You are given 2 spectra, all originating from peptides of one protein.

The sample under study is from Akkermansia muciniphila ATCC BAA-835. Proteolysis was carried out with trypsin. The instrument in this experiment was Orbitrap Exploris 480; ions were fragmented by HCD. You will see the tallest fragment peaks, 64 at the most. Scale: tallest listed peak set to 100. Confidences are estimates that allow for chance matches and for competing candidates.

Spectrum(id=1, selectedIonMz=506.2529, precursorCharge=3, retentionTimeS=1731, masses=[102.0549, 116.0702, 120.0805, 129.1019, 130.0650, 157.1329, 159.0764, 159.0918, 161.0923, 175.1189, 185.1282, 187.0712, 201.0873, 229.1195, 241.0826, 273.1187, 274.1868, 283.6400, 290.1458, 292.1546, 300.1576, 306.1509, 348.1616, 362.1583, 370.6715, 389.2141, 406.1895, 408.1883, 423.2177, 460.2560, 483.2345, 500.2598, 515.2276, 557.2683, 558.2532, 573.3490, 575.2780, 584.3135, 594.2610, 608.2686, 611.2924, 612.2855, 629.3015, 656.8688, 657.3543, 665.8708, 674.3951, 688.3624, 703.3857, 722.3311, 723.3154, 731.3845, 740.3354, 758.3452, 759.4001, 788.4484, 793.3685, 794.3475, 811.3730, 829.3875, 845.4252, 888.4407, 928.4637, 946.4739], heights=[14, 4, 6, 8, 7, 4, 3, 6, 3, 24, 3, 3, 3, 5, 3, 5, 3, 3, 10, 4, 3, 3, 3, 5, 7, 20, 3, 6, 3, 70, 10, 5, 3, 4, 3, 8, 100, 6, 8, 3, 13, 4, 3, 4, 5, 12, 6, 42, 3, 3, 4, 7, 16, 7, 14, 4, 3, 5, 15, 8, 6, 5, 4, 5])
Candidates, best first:
#1 EGKWQEALDAVDR: 99%
Peak annotations: 175.1189 -> y1, 290.1458 -> y2, 389.2141 -> y3, 460.2560 -> y4, 575.2780 -> y5, 688.3624 -> y6, 759.4001 -> y7, 888.4407 -> y8, 187.0712 -> b2, 629.3015 -> b5, 758.3452 -> b6, 829.3875 -> b7, 273.1187 -> y2-NH3, 557.2683 -> y5-H2O, 558.2532 -> y5-NH3, 483.2345 -> b4-H2O, 611.2924 -> b5-H2O, 306.1509 -> b5-H2O++, 740.3354 -> b6-H2O, 370.6715 -> b6-H2O++, 811.3730 -> b7-H2O, 406.1895 -> b7-H2O++, 102.0549 -> a1, 159.0764 -> a2, 157.1329 -> internal AL-CO, 185.1282 -> internal AL, 201.0873 -> internal EA, 229.1195 -> internal LD, 300.1576 -> internal ALD, 500.2598 -> internal GKWQ, 515.2276 -> internal WQEA, 159.0918 -> imm W
Looks chimeric with: STARPAFNTIWVR (3+, m/z 506.95): 274.1868 -> y2, 573.3490 -> y4, 584.3135 -> b6, 674.3951 -> y5, 731.3845 -> b7, 845.4252 -> b8, 946.4739 -> b9

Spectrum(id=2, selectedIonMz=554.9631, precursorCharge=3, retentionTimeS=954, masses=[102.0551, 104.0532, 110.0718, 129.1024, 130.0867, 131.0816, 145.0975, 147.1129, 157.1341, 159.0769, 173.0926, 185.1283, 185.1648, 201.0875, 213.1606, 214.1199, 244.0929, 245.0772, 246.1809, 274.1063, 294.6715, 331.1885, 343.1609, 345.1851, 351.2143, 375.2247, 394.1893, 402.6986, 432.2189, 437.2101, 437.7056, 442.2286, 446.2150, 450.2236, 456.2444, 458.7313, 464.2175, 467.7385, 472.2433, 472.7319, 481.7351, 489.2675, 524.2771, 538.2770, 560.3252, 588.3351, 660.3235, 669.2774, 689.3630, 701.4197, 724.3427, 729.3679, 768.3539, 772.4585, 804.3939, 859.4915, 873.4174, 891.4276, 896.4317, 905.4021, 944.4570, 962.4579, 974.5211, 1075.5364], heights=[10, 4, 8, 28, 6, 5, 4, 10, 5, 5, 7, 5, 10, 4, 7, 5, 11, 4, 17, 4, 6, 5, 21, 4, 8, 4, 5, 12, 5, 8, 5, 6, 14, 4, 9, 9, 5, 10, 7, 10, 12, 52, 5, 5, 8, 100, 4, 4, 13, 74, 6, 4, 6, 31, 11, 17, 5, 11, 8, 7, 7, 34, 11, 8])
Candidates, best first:
#1 KKMTAEDSALVNEVK: 99%
Peak annotations: 147.1129 -> y1, 246.1809 -> y2, 375.2247 -> y3, 489.2675 -> y4, 588.3351 -> y5, 294.6715 -> y5++, 701.4197 -> y6, 351.2143 -> y6++, 772.4585 -> y7, 859.4915 -> y8, 974.5211 -> y9, 129.1024 -> b2++, 560.3252 -> b5, 689.3630 -> b6, 345.1851 -> b6++, 804.3939 -> b7, 402.6986 -> b7++, 891.4276 -> b8, 446.2150 -> b8++, 962.4579 -> b9, 481.7351 -> b9++, 1075.5364 -> b10, 538.2770 -> b10++, 130.0867 -> y1-NH3, 472.2433 -> y4-NH3, 394.1893 -> b7-NH3++, 873.4174 -> b8-H2O, 437.2101 -> b8-H2O++, 437.7056 -> b8-NH3++, 944.4570 -> b9-H2O, 472.7319 -> b9-H2O++, 131.0816 -> internal SA-CO, 145.0975 -> internal TA-CO, 157.1341 -> internal AL-CO, 159.0769 -> internal SA, 173.0926 -> internal TA, 185.1283 -> internal AL, 185.1648 -> internal LV-CO, 201.0875 -> internal AE, 213.1606 -> internal LV, 214.1199 -> internal VN, 244.0929 -> internal NE, 245.0772 -> internal ED, 274.1063 -> internal DSA, 343.1609 -> internal VNE, 442.2286 -> internal VNEV, 456.2444 -> internal LVNE, 102.0551 -> imm E, 104.0532 -> imm M

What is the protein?
Tetratricopeptide TPR_2 repeat protein (Amuc_0544, B2UP12).

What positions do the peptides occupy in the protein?
EGKWQEALDAVDR (45-57), KKMTAEDSALVNEVK (1030-1044).

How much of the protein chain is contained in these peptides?
Covered: 28 of 1077 residues = 3%.